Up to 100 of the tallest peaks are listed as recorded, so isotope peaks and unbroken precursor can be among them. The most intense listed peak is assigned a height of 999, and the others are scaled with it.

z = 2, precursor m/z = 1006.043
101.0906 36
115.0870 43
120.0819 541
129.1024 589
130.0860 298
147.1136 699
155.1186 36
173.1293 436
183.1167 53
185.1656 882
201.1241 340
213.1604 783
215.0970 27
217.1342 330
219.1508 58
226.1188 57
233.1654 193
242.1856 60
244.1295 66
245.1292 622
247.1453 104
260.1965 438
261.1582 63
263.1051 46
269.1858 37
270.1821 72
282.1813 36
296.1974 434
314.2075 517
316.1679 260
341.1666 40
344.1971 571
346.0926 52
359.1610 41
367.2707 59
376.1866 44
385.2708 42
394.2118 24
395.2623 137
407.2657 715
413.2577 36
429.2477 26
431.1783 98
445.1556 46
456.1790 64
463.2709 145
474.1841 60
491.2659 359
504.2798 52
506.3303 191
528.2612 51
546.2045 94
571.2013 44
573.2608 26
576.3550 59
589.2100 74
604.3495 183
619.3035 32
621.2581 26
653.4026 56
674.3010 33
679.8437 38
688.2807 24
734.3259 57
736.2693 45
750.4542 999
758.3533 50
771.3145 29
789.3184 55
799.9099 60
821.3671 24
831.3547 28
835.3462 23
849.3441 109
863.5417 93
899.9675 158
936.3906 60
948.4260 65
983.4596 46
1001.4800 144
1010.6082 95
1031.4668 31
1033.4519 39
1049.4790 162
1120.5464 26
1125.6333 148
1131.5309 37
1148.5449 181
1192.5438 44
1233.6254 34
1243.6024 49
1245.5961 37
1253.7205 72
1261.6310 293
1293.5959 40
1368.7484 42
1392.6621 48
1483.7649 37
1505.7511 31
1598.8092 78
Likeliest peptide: LVTVDDDKDFIPFVFIK (0.50); else LVTVDDDKDFLPFVFIK (0.50)
The sequence fits with Ile and with Leu.
What each peak is, taking the likeliest candidate:
120.0819 → immonium F
129.1024 → y1-H2O
130.0860 → y1-NH3
147.1136 → y1
173.1293 → internal-VT-CO
185.1656 → a2
201.1241 → internal-VT
213.1604 → b2
217.1342 → internal-PF-CO
219.1508 → internal-FV-CO
233.1654 → internal-FI-CO
242.1856 → y2-H2O
244.1295 → internal-DK
245.1292 → internal-PF
247.1453 → internal-FV
260.1965 → y2
261.1582 → internal-FI
296.1974 → b3-H2O
314.2075 → b3
344.1971 → internal-PFV
376.1866 → internal-DFI
394.2118 → internal-FVF
395.2623 → b4-H2O
407.2657 → y3
431.1783 → internal-TVDD
445.1556 → internal-VDDD
474.1841 → internal-DDDK
491.2659 → internal-PFVF
504.2798 → internal-KDFI
506.3303 → y4
604.3495 → internal-PFVFI
653.4026 → y5
679.8437 → b12++
750.4542 → y6
758.3533 → b7
799.9099 → y13++
863.5417 → y7
899.9675 → y15++
983.4596 → b9-H2O
1001.4800 → b9
1010.6082 → y8
1120.5464 → a10
1125.6333 → y9
1131.5309 → b10-NH3
1148.5449 → b10
1253.7205 → y10
1261.6310 → b11
1368.7484 → y11
1505.7511 → b13
1598.8092 → y13

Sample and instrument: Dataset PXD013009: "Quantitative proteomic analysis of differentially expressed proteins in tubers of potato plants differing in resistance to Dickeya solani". The sample was taken from Solanum tuberosum. Protease: trypsin. The measurements were made on Q Exactive.